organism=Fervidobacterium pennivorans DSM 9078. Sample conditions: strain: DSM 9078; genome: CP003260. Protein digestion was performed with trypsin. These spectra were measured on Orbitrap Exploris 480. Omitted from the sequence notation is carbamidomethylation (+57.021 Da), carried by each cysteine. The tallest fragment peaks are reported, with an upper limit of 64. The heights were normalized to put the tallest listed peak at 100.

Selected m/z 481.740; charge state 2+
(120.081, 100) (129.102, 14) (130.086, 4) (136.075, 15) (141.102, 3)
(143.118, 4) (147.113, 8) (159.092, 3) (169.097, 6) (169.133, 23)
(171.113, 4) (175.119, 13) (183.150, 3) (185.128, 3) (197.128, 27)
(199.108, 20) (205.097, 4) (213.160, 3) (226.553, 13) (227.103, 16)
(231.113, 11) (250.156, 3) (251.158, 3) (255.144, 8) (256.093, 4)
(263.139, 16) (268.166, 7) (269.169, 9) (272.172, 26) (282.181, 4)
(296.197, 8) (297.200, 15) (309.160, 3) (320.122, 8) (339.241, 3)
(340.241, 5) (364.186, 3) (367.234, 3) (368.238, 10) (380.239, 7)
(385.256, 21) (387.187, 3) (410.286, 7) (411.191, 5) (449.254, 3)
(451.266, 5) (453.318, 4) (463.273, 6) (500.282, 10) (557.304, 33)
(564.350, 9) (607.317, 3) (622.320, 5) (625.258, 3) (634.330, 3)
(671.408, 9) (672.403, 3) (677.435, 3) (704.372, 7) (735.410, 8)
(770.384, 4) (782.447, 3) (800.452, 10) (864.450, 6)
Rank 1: [Gln->pyro-Glu]-QFFGDIPR [99%]
PTMs: cyclisation to pyroglutamate on the N-terminus | Molecular formula: C46H63N11O12 | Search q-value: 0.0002 | From protein: Periplasmic serine protease, Do/DeqQ family (Ferpe_1289, H9UCX6)
Identified fragments: Imm-F = 120.081, y1+ = 175.119, a2+ = 231.113, y2-NH3+ = 255.144, y2+ = 272.172, int(FGD) = 320.122, y3+ = 385.256, y4+ = 500.282, y5+ = 557.304, y6+ = 704.372